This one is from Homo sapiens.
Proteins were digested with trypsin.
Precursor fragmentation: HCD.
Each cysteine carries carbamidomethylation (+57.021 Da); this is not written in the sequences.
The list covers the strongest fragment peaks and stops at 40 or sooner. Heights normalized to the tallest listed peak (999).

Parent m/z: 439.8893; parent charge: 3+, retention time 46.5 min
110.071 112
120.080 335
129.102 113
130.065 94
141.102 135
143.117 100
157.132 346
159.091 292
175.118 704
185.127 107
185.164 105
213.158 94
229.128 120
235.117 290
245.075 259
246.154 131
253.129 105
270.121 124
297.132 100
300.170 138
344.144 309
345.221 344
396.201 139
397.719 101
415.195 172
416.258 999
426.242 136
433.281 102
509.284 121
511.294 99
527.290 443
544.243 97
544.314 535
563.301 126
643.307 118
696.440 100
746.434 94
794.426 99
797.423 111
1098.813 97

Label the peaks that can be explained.
m/z 175.12: y1 +R
m/z 246.15: y2 +A
m/z 345.22: y3 +V
m/z 416.26: y4 +A
m/z 544.31: y5 +Q
m/z 300.17: b2 +LW
m/z 415.20: b3 +D
m/z 544.24: b4 +E
m/z 643.31: b5 +V
m/z 229.13: y2-NH3
m/z 527.29: y5-NH3
m/z 245.08: internal-DE
m/z 344.14: internal-DEV
m/z 159.09: imm. W

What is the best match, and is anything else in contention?
LWDEVMQAVAR (confident)